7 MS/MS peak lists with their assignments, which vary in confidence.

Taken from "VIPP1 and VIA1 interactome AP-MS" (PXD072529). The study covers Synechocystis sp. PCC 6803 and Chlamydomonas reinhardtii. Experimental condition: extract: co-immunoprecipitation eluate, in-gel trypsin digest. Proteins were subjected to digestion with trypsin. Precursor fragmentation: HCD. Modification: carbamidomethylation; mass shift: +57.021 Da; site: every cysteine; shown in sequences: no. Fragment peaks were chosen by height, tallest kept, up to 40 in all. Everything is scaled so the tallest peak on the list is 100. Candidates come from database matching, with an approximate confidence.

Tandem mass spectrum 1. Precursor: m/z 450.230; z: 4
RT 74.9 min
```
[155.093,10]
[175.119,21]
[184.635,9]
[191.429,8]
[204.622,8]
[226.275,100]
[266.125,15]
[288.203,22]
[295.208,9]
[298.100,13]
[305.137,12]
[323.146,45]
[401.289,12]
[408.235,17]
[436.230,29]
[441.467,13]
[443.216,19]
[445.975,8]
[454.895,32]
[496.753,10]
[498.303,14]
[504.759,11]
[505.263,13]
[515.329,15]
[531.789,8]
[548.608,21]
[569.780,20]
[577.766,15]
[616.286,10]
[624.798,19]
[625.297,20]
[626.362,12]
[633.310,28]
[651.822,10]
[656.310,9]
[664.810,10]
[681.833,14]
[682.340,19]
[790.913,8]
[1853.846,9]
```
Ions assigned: y1 at 175.119 | y2 at 288.203 | y3 at 401.289 | y4 at 515.329 | y8(2+) at 504.759 | y10(2+) at 633.310 | y11(2+) at 681.833 | b2 at 266.125 | b3 at 323.146 | b4 at 436.230 | y4-NH3 at 498.303 | y10-NH3(2+) at 624.798 | b3-H2O at 305.137 | a4 at 408.235 | p-NH3(4+) at 445.975 | y8(2+)+i at 505.263 | y10-NH3(2+)+i at 625.297 | y11(2+)+i at 682.340
Candidate: HQGLPQEVLNENLLR + a potassium ion in place of a proton (+37.956 Da) (site open) [highly likely, 90%]
Protein's organism: Bos taurus | Neutral mass: 1796.891 Da

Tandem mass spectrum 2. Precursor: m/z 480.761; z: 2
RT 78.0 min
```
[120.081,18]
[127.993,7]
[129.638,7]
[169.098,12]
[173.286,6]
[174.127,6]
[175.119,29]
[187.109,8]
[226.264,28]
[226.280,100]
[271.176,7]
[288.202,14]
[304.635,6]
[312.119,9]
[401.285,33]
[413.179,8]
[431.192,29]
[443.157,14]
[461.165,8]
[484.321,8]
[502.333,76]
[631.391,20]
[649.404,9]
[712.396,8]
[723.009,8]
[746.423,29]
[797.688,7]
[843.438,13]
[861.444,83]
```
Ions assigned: y1 at 175.119 | y2 at 288.202 | y3 at 401.285 | y4 at 502.333 | y5 at 649.404 | y6 at 746.423 | y7 at 861.444 | b3 at 312.119 | y2-NH3 at 271.176 | y4-H2O at 484.321 | y5-H2O at 631.391 | y7-H2O at 843.438 | a2 at 187.109 | int DD[Dehydrated]FT at 461.165 | immonium F at 120.081
Candidate: VDD[Dehydrated]FTLLR [about even, 60%]; else VDDFT[Dehydrated]LLR [less likely, 25%]; else anything else [less likely, 15%]
The doubt is over which residue is modified.
Neutral mass: 959.507 Da

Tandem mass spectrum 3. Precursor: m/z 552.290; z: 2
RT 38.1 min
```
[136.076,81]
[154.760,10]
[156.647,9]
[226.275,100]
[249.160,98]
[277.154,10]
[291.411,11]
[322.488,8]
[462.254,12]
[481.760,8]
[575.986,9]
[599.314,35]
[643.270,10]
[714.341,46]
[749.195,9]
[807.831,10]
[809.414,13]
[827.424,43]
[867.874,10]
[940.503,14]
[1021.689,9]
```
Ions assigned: y4 at 462.254 | y5 at 599.314 | y6 at 714.341 | y7 at 827.424 | y8 at 940.503 | b2 at 277.154 | y7-H2O at 809.414 | a2 at 249.160 | immonium Y at 136.076
Candidate: YLIN[Deamidated]HVSEK [almost certain, 99%]
Monoisotopic mass: 1102.5659 Da | Protein's organism: Chlamydomonas reinhardtii | Neutral mass: 1102.565 Da

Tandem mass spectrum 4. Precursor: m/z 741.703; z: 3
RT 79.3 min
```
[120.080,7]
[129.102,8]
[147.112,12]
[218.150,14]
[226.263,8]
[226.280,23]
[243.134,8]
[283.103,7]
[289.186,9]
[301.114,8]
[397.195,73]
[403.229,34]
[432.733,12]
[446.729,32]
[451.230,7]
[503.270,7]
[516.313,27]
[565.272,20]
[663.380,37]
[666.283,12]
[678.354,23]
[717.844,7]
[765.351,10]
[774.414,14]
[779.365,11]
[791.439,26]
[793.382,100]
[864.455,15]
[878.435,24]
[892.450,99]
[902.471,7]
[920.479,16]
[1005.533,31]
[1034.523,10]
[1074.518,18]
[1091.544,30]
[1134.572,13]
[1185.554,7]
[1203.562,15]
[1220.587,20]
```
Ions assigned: y7 at 878.435 | y12(2+) at 717.844 | b4 at 451.230
Candidate: LAEHLD[Dehydrated]KNEAELETERSTR [less likely, 30%]; else anything else [more likely than not, 70%]
Neutral mass: 2222.087 Da

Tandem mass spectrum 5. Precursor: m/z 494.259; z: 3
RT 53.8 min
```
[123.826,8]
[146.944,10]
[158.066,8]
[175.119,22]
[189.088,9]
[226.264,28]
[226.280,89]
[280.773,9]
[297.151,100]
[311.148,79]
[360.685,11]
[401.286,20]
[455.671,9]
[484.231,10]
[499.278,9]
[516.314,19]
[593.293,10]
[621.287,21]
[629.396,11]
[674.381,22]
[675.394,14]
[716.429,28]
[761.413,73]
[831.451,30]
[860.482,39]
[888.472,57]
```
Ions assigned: y1 at 175.119 | y3 at 401.286 | y4 at 516.314 | y6 at 674.381 | y7 at 761.413 | y8 at 860.482 | y9(2+) at 499.278 | b4 at 484.231 | b5 at 621.287 | b5(2+) at 311.148 | b6(2+) at 360.685 | a5 at 593.293 | int ST at 189.088
Candidate: HGW[Trp->Kynurenin]VHVSTGDLLR [highly likely, 85%]; else anything else [less likely, 15%]
Monoisotopic mass: 1479.7583 Da | Protein's organism: Chlamydomonas reinhardtii | Neutral mass: 1479.755 Da

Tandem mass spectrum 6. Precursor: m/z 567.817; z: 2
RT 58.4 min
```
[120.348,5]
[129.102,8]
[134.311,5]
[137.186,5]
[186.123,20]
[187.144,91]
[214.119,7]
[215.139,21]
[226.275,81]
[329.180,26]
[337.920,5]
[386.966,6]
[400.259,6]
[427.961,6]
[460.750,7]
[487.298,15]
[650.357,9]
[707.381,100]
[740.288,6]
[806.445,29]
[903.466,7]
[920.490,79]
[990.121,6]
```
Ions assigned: y4 at 487.298 | y5 at 650.357 | y6 at 707.381 | y7 at 806.445 | y8 at 920.490 | y8(2+) at 460.750 | b2 at 215.139 | b3 at 329.180 | y8-NH3 at 903.466 | a2 at 187.144 | int NV-CO at 186.123 | int NV at 214.119
Candidate: TLNVGYSKPR [almost certain, 99%]
Monoisotopic mass: 1133.6193 Da | Protein's organism: Chlamydomonas reinhardtii | Neutral mass: 1133.619 Da

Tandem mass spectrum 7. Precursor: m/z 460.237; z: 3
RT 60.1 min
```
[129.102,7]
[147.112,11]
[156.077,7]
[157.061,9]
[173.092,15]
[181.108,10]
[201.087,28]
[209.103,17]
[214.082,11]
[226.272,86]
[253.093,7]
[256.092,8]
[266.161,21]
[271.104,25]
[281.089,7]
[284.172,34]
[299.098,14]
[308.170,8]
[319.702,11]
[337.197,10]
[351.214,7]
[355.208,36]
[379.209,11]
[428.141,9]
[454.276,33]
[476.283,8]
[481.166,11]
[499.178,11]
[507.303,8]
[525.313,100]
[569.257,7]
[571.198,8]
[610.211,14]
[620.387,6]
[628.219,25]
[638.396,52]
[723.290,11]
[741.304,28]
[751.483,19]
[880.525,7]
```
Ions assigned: y1 at 147.112 | y2 at 284.172 | y3 at 355.208 | y4 at 454.276 | y5 at 525.313 | y6 at 638.396 | y6(2+) at 319.702 | y7 at 751.483 | y8 at 880.525 | y9(2+) at 476.283 | b4 at 299.098 | b5 at 428.141 | b6 at 499.178 | b7 at 628.219 | b8 at 741.304 | y1-H2O at 129.102 | y2-H2O at 266.161 | y3-H2O at 337.197 | b4-H2O at 281.089 | b6-H2O at 481.166 | b7-H2O at 610.211 | b8-H2O at 723.290 | a3 at 214.082 | a4 at 271.104 | int EA-CO at 173.092 | int AH-CO at 181.108 | int EA at 201.087 | int AH at 209.103 | int S[Dehydrated]GE at 256.092 | int VAH at 308.170 | int AVAH at 379.209
Candidate: GDS[Dehydrated]GEAELLAVAHK [about even, 40%]; else GD[Dehydrated]SGEAELLAVAHK [about even, 40%]; else GDSGE[Dehydrated]AELLAVAHK [less likely, 10%]
The doubt is over which residue is modified.
Neutral mass: 1377.689 Da